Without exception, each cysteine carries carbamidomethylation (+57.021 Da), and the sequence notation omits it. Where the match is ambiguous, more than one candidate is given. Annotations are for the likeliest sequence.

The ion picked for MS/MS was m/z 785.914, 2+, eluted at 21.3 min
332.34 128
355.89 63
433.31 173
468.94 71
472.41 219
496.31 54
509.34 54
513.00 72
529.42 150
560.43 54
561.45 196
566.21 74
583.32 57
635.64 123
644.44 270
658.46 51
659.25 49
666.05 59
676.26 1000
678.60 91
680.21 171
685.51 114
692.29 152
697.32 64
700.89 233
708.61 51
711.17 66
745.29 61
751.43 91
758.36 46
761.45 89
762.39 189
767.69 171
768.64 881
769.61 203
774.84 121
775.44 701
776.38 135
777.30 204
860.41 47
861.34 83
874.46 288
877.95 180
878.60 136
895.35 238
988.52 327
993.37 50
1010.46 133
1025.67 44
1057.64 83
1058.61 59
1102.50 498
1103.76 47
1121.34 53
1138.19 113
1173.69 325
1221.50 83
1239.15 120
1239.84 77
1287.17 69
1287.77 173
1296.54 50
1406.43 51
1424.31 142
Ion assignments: y3 (332.34), y4 (433.31), y5 (561.45), y6 (676.26), y7 (775.44), y8 (874.46), y9 (988.52), y10 (1102.50), y11 (1173.69), y12 (1287.77), y12++ (644.44), y13++ (700.89), b6 (583.32), b7 (697.32), b9 (895.35), b10 (1010.46), b12 (1239.84), b13 (1296.54), y6-H2O (658.46), y7-NH3 (758.36), b6-NH3 (566.21), b7-NH3 (680.21), b9-NH3 (878.60), b10-NH3 (993.37), b12-H2O (1221.50), y7 13C (776.38)
Best hit: VAINANNVVDQTGQK (99%)
Modifications: none; Molecular formula: C65H111N21O24; Share of listed intensity explained: 56%; Bond coverage: 12 of 14; Neutral mass: 1569.813 Da; Cleavage: one end was not made by the enzyme; Order not fixed by the main ion series: V1-A2, Q14-K15

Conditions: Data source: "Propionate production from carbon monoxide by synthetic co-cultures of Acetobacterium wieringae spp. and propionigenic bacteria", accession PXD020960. Species listed for the study: Acetobacterium wieringae and Anaerotignum neopropionicum DSM 3847. Sample details: strain: Acetobacterium wieringae strain JM + Anaerotignum neopropionicum DSM 3847; material: cell pellet; treatment: carbon monoxide with 20 mM acetate; medium: basal medium with 1 mM formate, 0.1 g/L yeast extract, 20 mM acetate, CO/N2/CO2 (50:30:20) headspace; time: day 15; extract: SDS lysate, in-gel trypsin digest; fraction: gel slice 2. Digestion protease: trypsin. Fragmentation was carried out by CID, with LTQ Orbitrap as the instrument. Low-resolution MS/MS; allow 0.5 m/z on fragment masses.